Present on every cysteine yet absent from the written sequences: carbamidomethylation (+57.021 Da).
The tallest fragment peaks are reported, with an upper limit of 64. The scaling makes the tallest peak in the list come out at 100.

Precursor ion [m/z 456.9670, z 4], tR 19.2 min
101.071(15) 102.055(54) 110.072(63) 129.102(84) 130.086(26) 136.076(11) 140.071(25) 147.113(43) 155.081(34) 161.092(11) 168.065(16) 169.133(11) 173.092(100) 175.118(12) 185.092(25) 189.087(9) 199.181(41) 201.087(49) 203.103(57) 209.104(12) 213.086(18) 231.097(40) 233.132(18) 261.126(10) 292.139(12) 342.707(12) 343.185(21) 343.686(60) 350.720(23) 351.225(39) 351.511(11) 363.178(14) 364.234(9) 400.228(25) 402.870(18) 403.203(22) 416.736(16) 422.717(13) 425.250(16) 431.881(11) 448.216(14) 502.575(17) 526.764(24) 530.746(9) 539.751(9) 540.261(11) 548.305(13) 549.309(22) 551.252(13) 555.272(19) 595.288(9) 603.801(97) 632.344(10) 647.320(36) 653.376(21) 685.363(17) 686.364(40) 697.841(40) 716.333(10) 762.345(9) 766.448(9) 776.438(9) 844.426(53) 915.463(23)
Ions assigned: 147.113 y1 +K, 632.344 y5, 844.426 y7 +PD, 422.717 y7^2, 915.463 y8 +A, 526.764 y9^2 +H, 351.511 y9^3, 555.272 y10^2 +G, 603.801 y11^2 +P, 402.870 y11^3, 647.320 y12^2 +S, 431.881 y12^3, 697.841 y13^2 +T, 201.087 b2 +AE, 129.102 y1-H2O, 130.086 y1-NH3, 595.288 y11-NH3^2, 173.092 a2, 155.081 int. PG, 161.092 int. TS-CO, 185.092 int. SP, 189.087 int. TS, 203.103 int. ET-CO, 209.104 int. HA, 213.086 int. PD, 231.097 int. ET, 292.139 int. PGH, 363.178 int. PGHA, 101.071 imm(Q), 102.055 imm(E), 110.072 imm(H), 403.203 y11^3+i
Peptide: AETETSPGHAPDRQNSK
Est. probability: 0.99
Formula: C73H117N25O30
Theoretical neutral mass: 1823.8398 Da
Error: -0.5 ppm
Explained intensity: 64%
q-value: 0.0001
Protein match: Transmembrane protein 51 (Tmem51, Q99LG1)
Protein positions: 173-189
Taxon: Mus musculus
Measured neutral mass: 1823.839 Da

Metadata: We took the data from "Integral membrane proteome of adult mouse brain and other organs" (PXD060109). The sample derives from Mus musculus. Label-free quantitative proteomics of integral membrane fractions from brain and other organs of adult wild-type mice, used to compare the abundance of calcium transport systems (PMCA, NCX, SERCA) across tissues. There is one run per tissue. Experimental condition: genotype: wild type; material: intestine; extract: integral membrane fraction (carbonate-extracted); time: adult. Digestion protease: trypsin.